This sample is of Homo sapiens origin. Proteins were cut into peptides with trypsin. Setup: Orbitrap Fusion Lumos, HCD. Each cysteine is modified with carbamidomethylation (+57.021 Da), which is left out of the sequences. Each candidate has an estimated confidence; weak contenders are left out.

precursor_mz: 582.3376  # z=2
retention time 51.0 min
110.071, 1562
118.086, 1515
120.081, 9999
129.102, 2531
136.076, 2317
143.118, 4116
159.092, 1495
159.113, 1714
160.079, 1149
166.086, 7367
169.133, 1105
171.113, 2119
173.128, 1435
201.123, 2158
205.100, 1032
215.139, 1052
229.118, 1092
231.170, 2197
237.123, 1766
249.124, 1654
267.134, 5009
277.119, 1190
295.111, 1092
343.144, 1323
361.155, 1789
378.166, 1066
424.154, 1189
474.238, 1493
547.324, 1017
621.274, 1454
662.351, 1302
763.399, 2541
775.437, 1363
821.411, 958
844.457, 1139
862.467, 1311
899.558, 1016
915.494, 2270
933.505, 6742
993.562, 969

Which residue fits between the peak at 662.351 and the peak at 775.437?
The difference is 113.086, which corresponds to leucine or isoleucine (L/I), residue mass 113.084.

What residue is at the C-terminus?
Valine (V).

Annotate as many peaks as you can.
118.09 (y1 +V); 231.17 (y2 +I); 993.56 (y9); 171.11 (b2 +AV); 662.35 (b6); 775.44 (b7 +L); 862.47 (b8 +S); 933.51 (b9 +A); 844.46 (b8-H2O); 915.49 (b9-H2O); 143.12 (a2); 173.13 (internal-VT-CO); 201.12 (internal-VT); 120.08 (immonium F)

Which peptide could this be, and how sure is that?
AVTDKFLSAIV
Probability correct: 0.99

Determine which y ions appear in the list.
y1, y2 and y9.